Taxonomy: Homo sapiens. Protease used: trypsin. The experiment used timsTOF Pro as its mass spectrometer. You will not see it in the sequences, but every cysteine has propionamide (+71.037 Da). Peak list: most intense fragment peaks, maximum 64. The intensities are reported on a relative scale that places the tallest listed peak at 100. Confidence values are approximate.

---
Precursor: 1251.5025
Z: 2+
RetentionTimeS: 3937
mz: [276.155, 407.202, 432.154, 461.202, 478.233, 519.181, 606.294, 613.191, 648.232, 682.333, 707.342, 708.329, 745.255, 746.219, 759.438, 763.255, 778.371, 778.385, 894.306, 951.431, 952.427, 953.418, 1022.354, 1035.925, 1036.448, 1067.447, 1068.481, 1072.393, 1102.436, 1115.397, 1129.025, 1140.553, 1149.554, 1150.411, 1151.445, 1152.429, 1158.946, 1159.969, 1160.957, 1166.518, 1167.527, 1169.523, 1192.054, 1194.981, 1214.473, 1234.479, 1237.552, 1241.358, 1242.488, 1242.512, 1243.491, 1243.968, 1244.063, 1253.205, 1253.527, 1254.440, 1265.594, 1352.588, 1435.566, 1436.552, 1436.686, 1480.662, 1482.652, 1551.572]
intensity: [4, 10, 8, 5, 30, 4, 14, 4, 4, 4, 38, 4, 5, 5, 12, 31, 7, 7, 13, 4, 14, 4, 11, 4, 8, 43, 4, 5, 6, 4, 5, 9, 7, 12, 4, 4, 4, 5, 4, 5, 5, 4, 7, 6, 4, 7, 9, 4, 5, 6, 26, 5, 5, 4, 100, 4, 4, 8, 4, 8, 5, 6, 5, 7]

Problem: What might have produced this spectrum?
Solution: NADMSEDMQQDAVDCATQAMEK
Conf.: secure

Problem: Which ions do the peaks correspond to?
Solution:
* 1067.447 = y9
* 707.342 = y6
* 763.255 = b7
* 478.233 = y4
* 606.294 = y5
* 952.427 = y8
* 894.306 = b8
* 1150.411 = b10
* 1022.354 = b9
* 407.202 = y3
* 1237.552 = y11
* 432.154 = b4
* 1352.588 = y12
* 778.371 = y7
* 1480.662 = y13
* 1167.527 = y10 iso1
* 745.255 = b7-H2O
* 1166.518 = y10
* 1242.488 = prec-H2O²⁺
* 746.219 = b7-NH3
* 461.202 = y4-NH3
* 276.155 = y2
* 519.181 = b5
* 1435.566 = b13
* 648.232 = b6
* 1035.925 = y18²⁺
* 1158.946 = y20²⁺

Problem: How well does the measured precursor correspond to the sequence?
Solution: Theoretical m/z 1251.4980; mass error +3.6 ppm.

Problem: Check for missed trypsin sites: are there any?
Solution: No, none.

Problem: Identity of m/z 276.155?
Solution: m/z 276.155: y2, the last 2 residues (EK), charge 1+.

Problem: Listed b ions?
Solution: b4, b5, b6, b7, b8, b9, b10 and b13.